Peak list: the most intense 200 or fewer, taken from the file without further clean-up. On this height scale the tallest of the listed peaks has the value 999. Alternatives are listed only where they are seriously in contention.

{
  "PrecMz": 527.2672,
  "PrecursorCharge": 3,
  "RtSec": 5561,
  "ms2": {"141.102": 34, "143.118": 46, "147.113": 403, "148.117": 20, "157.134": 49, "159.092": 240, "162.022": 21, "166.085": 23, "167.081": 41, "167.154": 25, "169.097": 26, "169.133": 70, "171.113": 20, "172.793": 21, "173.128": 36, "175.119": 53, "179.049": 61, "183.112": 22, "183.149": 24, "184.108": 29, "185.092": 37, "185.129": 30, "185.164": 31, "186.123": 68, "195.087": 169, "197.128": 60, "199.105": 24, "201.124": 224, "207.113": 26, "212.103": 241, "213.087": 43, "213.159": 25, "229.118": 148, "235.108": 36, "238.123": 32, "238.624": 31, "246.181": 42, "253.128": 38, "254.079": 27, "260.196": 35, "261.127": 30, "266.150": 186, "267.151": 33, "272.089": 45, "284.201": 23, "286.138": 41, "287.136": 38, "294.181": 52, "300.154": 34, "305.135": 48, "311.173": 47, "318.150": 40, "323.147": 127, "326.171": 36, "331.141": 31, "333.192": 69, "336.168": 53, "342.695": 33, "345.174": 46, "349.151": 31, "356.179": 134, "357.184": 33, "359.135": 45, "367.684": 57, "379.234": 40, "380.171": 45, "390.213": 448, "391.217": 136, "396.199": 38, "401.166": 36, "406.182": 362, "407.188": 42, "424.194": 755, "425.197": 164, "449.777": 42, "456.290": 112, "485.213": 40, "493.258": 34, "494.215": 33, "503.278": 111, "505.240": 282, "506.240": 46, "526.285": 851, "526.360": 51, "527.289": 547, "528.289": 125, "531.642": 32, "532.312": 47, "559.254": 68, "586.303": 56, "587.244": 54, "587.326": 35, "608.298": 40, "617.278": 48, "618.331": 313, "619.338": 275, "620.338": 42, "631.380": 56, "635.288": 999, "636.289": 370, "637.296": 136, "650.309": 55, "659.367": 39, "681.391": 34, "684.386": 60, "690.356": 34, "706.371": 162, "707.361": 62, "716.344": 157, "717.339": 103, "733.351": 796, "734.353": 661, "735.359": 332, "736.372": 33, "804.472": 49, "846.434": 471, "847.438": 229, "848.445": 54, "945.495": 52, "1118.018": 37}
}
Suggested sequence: HGQTPNVIDIDGWK (prob. 0.99)
Intensity explained: 63%; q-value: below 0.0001; From protein: Putative amidohydrolase (Bd0943, Q6MPB5); Organism: Bdellovibrio bacteriovorus; Order not shown by the fragments: H1-G2
Assignments:
147.11,y1
148.12,y1 iso1
159.09,imm. W
184.11,PN-CO internal
185.16,VI-CO internal
195.09,b2
201.12,ID-CO internal
212.10,PN internal
213.16,VI internal
229.12,ID internal
261.13,b5(2+)
286.14,IDG internal
287.14,GQT internal
305.14,b3-H2O
311.17,PNV internal
318.15,b6(2+)
323.15,b3
333.19,y2
359.14,DGW internal
367.68,b7(2+)
390.21,y3
391.22,y3 iso1
396.20,a4
401.17,DIDG internal
406.18,b4-H2O
407.19,b4-H2O iso1
424.19,b4
425.20,b4 iso1
505.24,y4
506.24,y4 iso1
617.28,b6-H2O
618.33,y5
635.29,b6
636.29,b6 iso1
637.30,b6 iso2
716.34,b7-H2O
733.35,y6
734.35,y6 iso1
735.36,y6 iso2
846.43,y7
847.44,y7 iso1
848.45,y7 iso2
945.50,y8

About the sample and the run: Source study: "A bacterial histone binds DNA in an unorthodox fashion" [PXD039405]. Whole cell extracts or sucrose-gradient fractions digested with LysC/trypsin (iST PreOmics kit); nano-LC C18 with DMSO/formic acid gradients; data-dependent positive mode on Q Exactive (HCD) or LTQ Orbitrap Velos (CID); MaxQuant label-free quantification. Sample details: organism: Bdellovibrio bacteriovorus; material: cells; extract: whole cell extract; method: Q Exactive, HCD, 120 min gradient. Digested with trypsin. Fragmentation was carried out by HCD.